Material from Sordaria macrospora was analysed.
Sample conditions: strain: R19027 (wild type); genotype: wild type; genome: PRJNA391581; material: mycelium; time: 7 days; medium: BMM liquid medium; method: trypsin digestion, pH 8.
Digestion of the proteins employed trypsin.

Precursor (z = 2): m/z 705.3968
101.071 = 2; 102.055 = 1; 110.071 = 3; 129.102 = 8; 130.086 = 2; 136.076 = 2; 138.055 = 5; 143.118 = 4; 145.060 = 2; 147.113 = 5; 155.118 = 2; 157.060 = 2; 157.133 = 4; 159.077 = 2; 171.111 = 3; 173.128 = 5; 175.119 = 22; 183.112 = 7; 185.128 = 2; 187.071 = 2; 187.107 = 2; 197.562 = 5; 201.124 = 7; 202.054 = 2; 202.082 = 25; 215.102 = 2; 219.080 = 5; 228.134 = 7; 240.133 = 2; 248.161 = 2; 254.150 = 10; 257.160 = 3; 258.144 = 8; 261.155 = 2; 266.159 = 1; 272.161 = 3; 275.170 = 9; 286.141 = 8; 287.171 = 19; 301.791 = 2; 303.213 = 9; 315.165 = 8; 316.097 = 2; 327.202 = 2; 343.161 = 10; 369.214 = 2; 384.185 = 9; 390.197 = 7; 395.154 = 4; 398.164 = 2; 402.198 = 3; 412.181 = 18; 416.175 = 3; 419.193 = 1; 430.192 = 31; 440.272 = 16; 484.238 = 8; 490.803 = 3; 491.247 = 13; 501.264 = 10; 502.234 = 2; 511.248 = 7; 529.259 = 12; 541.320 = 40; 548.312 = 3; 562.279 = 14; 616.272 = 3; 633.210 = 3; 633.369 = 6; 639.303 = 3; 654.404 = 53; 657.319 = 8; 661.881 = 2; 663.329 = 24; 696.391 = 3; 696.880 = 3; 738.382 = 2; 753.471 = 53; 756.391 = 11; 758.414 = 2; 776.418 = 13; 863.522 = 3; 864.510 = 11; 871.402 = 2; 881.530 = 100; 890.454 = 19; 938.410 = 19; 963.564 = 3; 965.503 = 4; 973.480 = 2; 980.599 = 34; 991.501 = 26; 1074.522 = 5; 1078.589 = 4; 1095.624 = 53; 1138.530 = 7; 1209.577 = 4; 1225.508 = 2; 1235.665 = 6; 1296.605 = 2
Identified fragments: 101.071 Q immonium; 110.071 H immonium; 143.118 internal GL-28; 145.060 b2; 171.111 internal GL; 175.119 y1; 187.107 internal DV-28; 202.082 b3; 215.102 internal DV; 228.134 internal VQ; 266.159 internal HK; 286.141 internal GLD; 287.171 a4; 303.213 y2; 315.165 b4; 327.202 internal VQV; 343.161 internal DVQ; 402.198 a5; 412.181 b5-18; 430.192 b5; 440.272 y3; 490.803 y8^2+; 501.264 a6; 511.248 b6-18; 529.259 b6; 541.320 y4; 548.312 y9^2+; 633.369 y11^2+; 639.303 b7-18; 654.404 y5; 657.319 b7; 661.881 y12^2+; 696.391 parent-18^2+; 696.880 parent-17^2+; 738.382 b8-18; 753.471 y6; 756.391 b8; 863.522 y7-18; 864.510 y7-17; 881.530 y7; 963.564 y8-17; 980.599 y8; 1078.589 y9-17; 1095.624 y9; 1235.665 b12
Top hit: SGGLDVQVITHKR - 99%
Modifications: none | Calculated mass: 1408.7787 Da | Intensity explained: 67% | Cleavages seen: 12 of 12 | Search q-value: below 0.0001 | Species: Sordaria macrospora | Observed mass: 1408.779 Da | Order not fixed by the main ion series: none